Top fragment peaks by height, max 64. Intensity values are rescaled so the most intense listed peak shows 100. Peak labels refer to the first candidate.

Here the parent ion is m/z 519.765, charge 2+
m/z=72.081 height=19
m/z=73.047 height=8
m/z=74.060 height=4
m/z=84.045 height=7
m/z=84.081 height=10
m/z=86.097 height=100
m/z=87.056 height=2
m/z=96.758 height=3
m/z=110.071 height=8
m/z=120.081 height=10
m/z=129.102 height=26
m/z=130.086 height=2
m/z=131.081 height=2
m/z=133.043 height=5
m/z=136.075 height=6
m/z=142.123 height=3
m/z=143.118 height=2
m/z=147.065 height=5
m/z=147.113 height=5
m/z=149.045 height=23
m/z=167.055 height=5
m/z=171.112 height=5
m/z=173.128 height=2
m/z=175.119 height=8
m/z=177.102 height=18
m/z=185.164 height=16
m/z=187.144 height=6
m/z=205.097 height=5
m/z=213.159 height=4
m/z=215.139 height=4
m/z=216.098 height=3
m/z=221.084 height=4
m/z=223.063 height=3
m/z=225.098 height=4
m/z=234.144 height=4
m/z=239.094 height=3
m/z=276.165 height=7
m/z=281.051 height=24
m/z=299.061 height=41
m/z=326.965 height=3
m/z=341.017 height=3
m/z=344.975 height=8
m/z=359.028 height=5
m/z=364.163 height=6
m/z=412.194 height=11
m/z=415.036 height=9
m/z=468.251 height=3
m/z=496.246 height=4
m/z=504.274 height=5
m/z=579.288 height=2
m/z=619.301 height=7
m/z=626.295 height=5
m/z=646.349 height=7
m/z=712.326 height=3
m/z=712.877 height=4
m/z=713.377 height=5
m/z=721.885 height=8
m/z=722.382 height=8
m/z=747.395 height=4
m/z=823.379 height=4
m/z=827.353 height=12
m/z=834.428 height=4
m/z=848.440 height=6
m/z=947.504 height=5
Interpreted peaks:
- 74.060: immonium T
- 84.045: immonium Q-NH3
- 84.081: immonium K-NH3
- 86.097: immonium L/I
- 120.081: immonium F
- 129.102: y1-H2O
- 130.086: y1-NH3
- 147.113: y1
- 177.102: a2
- 205.097: b2
- 216.098: int(TGG)
- 234.144: y2
- 646.349: y7
- 747.395: y8
- 834.428: y9
Candidate: GFSTGGQGLSK
ID confidence: 99%
Competing matches: none
PTMs: none
Formula: C44H71N13O16
Monoisotopic mass: 1037.5142 Da
Backbone bonds with an ion: 5 of 10
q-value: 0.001
Measured neutral mass: 1037.515 Da
Residues whose order the peaks leave open: G1-F2, G5-L9
Probably mixed in: IGTSHLVTKDESIR/3 at m/z 519.29, with b2 171.112, y1 175.119, b5 496.246, y4 504.274, y5 619.301, y7 848.440

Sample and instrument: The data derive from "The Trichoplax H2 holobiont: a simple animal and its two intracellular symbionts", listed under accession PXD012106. Organism of origin: Trichoplax sp. H2. Recorded for this sample: material: whole animals. The proteins underwent trypsin digestion. Setup: Q Exactive, HCD.